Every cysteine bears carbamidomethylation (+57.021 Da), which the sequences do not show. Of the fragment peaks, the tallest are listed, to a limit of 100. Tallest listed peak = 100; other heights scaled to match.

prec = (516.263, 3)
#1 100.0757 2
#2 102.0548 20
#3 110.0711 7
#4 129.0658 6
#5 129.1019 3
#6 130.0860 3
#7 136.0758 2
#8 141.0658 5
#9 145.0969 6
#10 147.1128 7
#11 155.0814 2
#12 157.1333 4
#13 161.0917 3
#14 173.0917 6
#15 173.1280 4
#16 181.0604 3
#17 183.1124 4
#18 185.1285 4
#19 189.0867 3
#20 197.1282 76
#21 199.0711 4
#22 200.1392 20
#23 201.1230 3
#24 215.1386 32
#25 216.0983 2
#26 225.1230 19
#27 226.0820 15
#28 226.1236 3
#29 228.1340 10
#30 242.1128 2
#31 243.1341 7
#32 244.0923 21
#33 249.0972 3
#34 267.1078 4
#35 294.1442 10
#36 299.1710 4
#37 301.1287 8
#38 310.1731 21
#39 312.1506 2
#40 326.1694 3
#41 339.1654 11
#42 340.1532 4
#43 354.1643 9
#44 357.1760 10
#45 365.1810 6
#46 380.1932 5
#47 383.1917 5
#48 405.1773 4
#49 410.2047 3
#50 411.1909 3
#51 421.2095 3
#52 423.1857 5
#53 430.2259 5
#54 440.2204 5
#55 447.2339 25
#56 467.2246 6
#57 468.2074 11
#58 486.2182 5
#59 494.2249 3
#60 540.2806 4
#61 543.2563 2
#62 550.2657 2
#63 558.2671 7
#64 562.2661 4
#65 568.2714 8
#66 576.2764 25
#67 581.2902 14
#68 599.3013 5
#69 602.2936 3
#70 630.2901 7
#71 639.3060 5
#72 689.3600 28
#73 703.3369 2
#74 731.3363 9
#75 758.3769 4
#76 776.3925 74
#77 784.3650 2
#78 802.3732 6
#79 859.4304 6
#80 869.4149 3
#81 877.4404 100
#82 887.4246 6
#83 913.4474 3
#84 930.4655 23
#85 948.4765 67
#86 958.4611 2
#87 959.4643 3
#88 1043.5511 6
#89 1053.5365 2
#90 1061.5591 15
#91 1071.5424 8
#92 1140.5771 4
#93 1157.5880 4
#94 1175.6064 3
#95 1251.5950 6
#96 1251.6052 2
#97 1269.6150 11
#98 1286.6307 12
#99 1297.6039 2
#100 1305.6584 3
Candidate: ELENLATSLEHYK
Conf.: almost certain
Lower-ranked matches: n/a
Modifications: none
Calculated monoisotopic mass: 1545.7675 Da
Bond coverage: 11 of 12
Stretches of unproven order: E1-L2
Ions assigned: 147.1128 -> y1, 310.1731 -> y2, 447.2339 -> y3, 576.2764 -> y4, 689.3600 -> y5, 776.3925 -> y6, 877.4404 -> y7, 948.4765 -> y8, 1061.5591 -> y9, 1175.6064 -> y10, 243.1341 -> b2, 486.2182 -> b4, 599.3013 -> b5, 129.1019 -> y1-H2O, 130.0860 -> y1-NH3, 558.2671 -> y4-H2O, 758.3769 -> y6-H2O, 859.4304 -> y7-H2O, 930.4655 -> y8-H2O, 1043.5511 -> y9-H2O, 1157.5880 -> y10-H2O, 1286.6307 -> y11-H2O, 225.1230 -> b2-H2O, 354.1643 -> b3-H2O, 468.2074 -> b4-H2O, 581.2902 -> b5-H2O, 102.0548 -> a1, 215.1386 -> a2, 145.0969 -> int AT-CO, 155.0814 -> int AT-H2O, 157.1333 -> int LA-CO, 161.0917 -> int TS-CO, 173.0917 -> int AT, 173.1280 -> int SL-CO, 183.1124 -> int SL-H2O, 185.1285 -> int LA, 189.0867 -> int TS, 200.1392 -> int NL-CO, 201.1230 -> int SL, 216.0983 -> int EN-CO, 226.0820 -> int EN-H2O, 228.1340 -> int NL, 244.0923 -> int EN, 249.0972 -> int EH-H2O, 267.1078 -> int EH, 299.1710 -> int NLA, 301.1287 -> int HY, 339.1654 -> int LEN-H2O, 357.1760 -> int LEN, 380.1932 -> int LEH, 467.2246 -> int SLEH, 543.2563 -> int LEHY, 110.0711 -> immonium H, 136.0758 -> immonium Y, 226.1236 -> b2-H2O iso1

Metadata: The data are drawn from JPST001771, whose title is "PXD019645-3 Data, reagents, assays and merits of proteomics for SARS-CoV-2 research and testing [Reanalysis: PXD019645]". Experimental condition: material: cells. Proteolysis: trypsin. Mass spectrometer used: Orbitrap Fusion Lumos.